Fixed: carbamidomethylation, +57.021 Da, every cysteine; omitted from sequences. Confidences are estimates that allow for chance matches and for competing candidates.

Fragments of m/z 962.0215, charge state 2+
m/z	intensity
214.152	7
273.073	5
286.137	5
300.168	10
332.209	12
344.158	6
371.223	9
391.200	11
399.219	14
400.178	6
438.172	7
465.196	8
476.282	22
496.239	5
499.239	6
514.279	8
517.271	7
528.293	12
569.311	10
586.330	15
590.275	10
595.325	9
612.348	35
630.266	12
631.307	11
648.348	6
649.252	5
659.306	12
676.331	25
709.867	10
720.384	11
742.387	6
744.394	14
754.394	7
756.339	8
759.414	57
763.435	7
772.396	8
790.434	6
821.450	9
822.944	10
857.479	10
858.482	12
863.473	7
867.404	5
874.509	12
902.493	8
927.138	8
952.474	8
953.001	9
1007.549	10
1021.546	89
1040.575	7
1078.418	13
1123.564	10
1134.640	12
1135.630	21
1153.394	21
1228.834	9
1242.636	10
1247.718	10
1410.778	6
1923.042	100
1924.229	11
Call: LGDLNYLIYVFPDRPK (high)
Mods: none | Monoisotopic mass: 1922.0302 Da | Explained intensity: 50% | Protein: Signal transducer and activator of transcription 5B (STAT5B, P51692) | Residues the ladder does not order: L1-D3, P12-K16
Marked peaks: 286.137 (b3) | 391.200 (internal-LNY) | 399.219 (b4) | 496.239 (b5-NH3) | 595.325 (y5-NH3) | 612.348 (y5) | 659.306 (b6-NH3) | 676.331 (b6) | 742.387 (y6-NH3) | 754.394 (y12-NH3²⁺) | 759.414 (y6) | 772.396 (b7-NH3) | 858.482 (y7) | 902.493 (b8) | 953.001 (parent-H2O²⁺) | 1021.546 (y8) | 1134.640 (y9) | 1247.718 (y10) | 1410.778 (y11) | 1923.042 (parent)

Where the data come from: The sample was sourced from Homo sapiens. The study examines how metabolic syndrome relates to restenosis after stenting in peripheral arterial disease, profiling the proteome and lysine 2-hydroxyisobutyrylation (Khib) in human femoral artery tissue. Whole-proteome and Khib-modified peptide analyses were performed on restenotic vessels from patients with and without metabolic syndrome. enzyme=trypsin. Mass spectrometer: timsTOF Pro. Charge deconvolution was applied to those fragments whose charge was readable.